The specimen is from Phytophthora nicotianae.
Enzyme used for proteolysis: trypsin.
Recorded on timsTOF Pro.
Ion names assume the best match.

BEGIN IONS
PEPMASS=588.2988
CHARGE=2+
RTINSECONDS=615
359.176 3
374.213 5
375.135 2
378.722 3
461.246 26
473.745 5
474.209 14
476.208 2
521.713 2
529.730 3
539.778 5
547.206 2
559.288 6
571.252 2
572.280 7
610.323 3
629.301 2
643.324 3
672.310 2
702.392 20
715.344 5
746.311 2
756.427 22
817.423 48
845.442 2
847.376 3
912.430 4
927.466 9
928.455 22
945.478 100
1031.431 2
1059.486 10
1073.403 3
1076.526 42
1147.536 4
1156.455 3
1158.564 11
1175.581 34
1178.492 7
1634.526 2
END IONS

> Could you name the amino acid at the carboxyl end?
Arginine, R.

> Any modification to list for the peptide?
No, none to report.

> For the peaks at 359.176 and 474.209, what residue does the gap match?
The gap is 115.033, which matches aspartate (D), residue mass 115.027.

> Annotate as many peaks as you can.
374.213 (y3 +AQR), 461.246 (y4 +S), 702.392 (y6 +LQ), 817.423 (y7 +D), 945.478 (y8 +Q), 1076.526 (y9 +M), 359.176 (b3 +VMQ), 474.209 (b4 +D), 715.344 (b6 +LQ), 572.280 (y5-NH3), 927.466 (y8-H2O), 928.455 (y8-NH3), 1059.486 (y9-NH3), 1175.581 (p), 375.135 (MQD internal)

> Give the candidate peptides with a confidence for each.
  VMQDLQSAQR: 0.99

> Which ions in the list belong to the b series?
b3, b4 and b6.

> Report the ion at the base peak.
Identity of m/z 945.478: y8 - the last 8 residues (QDLQSAQR), charge 1+.